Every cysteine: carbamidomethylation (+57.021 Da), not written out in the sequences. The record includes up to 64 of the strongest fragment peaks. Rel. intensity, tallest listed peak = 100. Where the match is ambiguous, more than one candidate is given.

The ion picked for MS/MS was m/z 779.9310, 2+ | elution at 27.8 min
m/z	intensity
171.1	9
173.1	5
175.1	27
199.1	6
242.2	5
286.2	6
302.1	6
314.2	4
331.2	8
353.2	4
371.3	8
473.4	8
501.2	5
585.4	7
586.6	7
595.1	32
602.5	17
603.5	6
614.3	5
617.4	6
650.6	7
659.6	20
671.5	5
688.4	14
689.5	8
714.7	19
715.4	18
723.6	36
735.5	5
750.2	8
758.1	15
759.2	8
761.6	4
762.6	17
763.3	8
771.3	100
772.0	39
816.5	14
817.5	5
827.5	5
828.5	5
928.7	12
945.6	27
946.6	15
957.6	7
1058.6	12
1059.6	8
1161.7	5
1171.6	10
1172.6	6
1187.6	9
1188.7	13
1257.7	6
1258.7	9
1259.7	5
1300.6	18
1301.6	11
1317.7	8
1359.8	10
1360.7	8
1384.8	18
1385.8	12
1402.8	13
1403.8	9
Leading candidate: IKENETLESALRR (99%)
Modifications: none | Molecular formula: C65H115N21O23 | Calculated monoisotopic mass: 1557.8475 Da | Explained intensity: 61% | Cleavages seen: 9 of 12
Explained peaks: precursor-18(2+) (771.3), y12(2+) (723.6), y10(2+) (595.1), y8 (945.6), y1 (175.1), y11(2+) (659.6), y12-18(2+) (714.7), b12 (1384.8), y11-17 (1300.6), b6 (715.4), y5 (602.5), y8 13C (946.6), y10 (1188.7), b12 13C (1385.8), y11-17 13C (1301.6), y10-17 (1171.6), y2 (331.2), b3 (371.3), y8(2+) (473.4), y11 (1317.7), y5-17 (585.4), b8 (957.6), y10-17 13C (1172.6), y5 13C (603.5), y7-17 (827.5), b5 (614.3), b2 (242.2), b7 (828.5), y2-17 (314.2), b3-18 (353.2)

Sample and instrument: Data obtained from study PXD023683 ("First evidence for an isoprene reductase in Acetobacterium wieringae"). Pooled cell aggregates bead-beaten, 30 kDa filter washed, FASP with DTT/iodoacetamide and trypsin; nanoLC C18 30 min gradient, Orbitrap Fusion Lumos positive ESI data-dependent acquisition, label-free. Sample details: organism: enrichment culture (Acetobacterium wieringae and Comamonas sp.); material: cells; medium: H2/bicarbonate minimal medium; treatment: isoprene; time: 10 days. The peptides result from digestion with trypsin. Acquisition details: instrument Orbitrap Fusion Lumos, fragmentation HCD. The fragment scans are low resolution (about ±0.5 m/z).